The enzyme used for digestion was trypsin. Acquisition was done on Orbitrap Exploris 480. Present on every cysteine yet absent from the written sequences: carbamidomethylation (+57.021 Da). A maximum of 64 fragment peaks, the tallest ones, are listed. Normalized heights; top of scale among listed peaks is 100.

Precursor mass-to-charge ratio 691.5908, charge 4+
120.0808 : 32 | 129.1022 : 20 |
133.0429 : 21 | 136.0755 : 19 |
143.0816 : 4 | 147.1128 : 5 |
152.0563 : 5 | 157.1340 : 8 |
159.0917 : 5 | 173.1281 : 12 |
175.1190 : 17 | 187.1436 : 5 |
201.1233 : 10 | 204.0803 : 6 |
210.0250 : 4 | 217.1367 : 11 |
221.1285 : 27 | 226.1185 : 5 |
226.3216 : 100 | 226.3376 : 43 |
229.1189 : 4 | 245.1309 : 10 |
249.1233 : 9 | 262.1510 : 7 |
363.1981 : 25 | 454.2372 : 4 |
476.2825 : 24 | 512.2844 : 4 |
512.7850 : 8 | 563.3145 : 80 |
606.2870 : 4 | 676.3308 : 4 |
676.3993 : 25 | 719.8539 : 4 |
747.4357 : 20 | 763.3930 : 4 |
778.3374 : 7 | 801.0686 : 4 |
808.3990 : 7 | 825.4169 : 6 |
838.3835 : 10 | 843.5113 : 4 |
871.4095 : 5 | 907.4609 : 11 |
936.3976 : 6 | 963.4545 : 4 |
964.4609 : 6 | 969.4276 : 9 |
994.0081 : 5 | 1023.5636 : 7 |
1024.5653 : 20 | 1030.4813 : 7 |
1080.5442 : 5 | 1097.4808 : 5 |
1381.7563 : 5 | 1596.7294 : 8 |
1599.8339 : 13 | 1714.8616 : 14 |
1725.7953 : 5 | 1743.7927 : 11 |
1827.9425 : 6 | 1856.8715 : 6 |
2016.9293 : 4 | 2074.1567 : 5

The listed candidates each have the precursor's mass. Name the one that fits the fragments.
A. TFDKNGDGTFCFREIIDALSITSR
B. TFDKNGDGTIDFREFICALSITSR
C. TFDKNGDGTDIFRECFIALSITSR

Option: B; peptide: TFDKNGDGTIDFREFICALSITSR.

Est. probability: 99%
Marked peaks:
ion	m/z
Imm-F	120.0808
Imm-C(cam)	133.0429
LS-CO internal	173.1281
y1	175.1190
LS internal	201.1233
a2	221.1285
ID internal	229.1189
b2	249.1233
y2	262.1510
y3	363.1981
y8(2+)	454.2372
y4	476.2825
y5	563.3145
b5	606.2870
y6	676.3993
y7	747.4357
b7	778.3374
y8	907.4609
b9	936.3976
b14	1596.7294
y13	1599.8339
y14	1714.8616
b15-H2O	1725.7953
b15	1743.7927
y15	1827.9425
b16	1856.8715
b17	2016.9293